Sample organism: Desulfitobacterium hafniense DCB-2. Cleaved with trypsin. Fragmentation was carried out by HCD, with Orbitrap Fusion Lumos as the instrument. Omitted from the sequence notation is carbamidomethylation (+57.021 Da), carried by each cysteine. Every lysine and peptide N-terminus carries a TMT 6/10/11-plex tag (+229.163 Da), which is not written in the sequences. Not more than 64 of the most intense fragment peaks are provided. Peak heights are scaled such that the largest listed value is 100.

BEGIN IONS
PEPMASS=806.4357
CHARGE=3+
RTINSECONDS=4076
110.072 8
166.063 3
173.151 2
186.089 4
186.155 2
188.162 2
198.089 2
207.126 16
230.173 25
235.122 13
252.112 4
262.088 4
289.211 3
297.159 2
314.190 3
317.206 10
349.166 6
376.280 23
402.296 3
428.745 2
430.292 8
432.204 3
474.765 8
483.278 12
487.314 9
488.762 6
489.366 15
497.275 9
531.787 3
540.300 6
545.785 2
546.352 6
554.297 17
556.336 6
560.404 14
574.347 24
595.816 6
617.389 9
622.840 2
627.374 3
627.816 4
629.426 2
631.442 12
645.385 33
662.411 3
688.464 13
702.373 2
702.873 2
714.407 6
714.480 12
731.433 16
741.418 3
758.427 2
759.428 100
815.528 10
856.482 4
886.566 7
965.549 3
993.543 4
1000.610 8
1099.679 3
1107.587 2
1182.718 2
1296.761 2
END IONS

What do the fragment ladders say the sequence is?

The neutral mass calculated from the precursor m/z 806.4357 and charge 3+ is 2416.285 Da.

The y-ion series, read from the C-terminus, with a start of 19.018 (water plus a proton):
y1 376.280: +357.262 = K(+229.16)
y2 489.366: +113.086 = L/I
y3 560.404: +71.038 = A
y4 631.442: +71.038 = A
From the final y ion to the whole peptide (MH+): 1785.85 = unidentified residues

b ladder, read from the N-terminal end, beginning with a proton (1.007):
b1 317.206: +316.199 = S with the terminal +229.16
b2 430.292: +113.086 = L/I
b3 487.314: +57.022 = G
b4 574.347: +87.033 = S
b5 645.385: +71.038 = A
b6 759.428: +114.043 = N
b7 856.482: +97.054 = P
b8 993.543: +137.061 = H
b9 1107.587: +114.044 = N

Given the precursor mass, the b ion at 1107.587 and the y ion at 631.442 break bonds that are 679.27 apart: unidentified residues

From these steps alone: SLGSANPHN{679.27}AALK. L stands for leucine or isoleucine, which have the same mass.

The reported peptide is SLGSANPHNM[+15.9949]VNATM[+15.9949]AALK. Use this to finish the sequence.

M[+15.9949]VNATM[+15.9949] accounts for the 679.27 gap (calc. 679.267).
Peptide mass: 2416.261 Da (calculated).

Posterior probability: 0.99
Peak labels: 110.072: H immonium | 186.089: internal-AN | 207.126: internal-PH-CO | 230.173: whole tag | 235.122: internal-PH | 252.112: internal-HN | 262.088: internal-NM[+15.9949] | 289.211: a1 | 317.206: b1 | 349.166: internal-NPH | 376.280: y1 | 402.296: a2 | 430.292: b2 | 487.314: b3 | 488.762: b8-NH3(2+) | 489.366: y2 | 497.275: b8(2+) | 545.785: b9-NH3(2+) | 546.352: a4 | 554.297: b9(2+) | 556.336: b4-H2O | 560.404: y3 | 574.347: b4 | 617.389: a5 | 627.374: b5-H2O | 627.816: b10(2+) | 631.442: y4 | 645.385: b5 | 714.480: y5-CH4SO | 731.433: a6 | 741.418: b6-H2O | 759.428: b6 | 815.528: y6-CH4SO | 856.482: b7 | 886.566: y7-CH4SO | 965.549: a8 | 993.543: b8 | 1000.610: y8-CH4SO | 1099.679: y9-CH4SO | 1107.587: b9